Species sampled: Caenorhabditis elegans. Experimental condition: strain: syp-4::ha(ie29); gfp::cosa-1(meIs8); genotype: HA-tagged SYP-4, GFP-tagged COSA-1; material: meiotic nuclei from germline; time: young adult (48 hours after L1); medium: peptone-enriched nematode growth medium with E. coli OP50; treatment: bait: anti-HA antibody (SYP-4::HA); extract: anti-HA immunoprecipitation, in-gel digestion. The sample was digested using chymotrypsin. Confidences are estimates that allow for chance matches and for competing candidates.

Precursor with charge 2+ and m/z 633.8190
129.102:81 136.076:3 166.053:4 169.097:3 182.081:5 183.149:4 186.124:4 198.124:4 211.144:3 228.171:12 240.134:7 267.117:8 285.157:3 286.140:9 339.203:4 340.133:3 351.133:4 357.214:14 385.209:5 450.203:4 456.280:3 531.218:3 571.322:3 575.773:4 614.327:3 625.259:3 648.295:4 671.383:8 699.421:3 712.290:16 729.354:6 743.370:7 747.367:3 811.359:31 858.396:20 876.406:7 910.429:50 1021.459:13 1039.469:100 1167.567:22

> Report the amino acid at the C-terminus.
Y = tyrosine.

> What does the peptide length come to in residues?
11 residues long.

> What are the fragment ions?
182.081 y1 | 625.259 y5 | 712.290 y6 | 811.359 y7 | 910.429 y8 | 1039.469 y9 | 1167.567 y10 | 228.171 b2 | 357.214 b3 | 456.280 b4 | 1021.459 y9-H2O | 575.773 y10-NH3(2+) | 211.144 b2-NH3 | 339.203 b3-H2O | 136.076 Imm-Y

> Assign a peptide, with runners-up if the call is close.
VKEVVSRGDDY
Estimated confidence: 0.99

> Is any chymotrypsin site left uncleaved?
It has none.

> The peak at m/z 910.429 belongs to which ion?
m/z 910.429 represents y8, namely the last 8 residues (VVSRGDDY), charge 1+.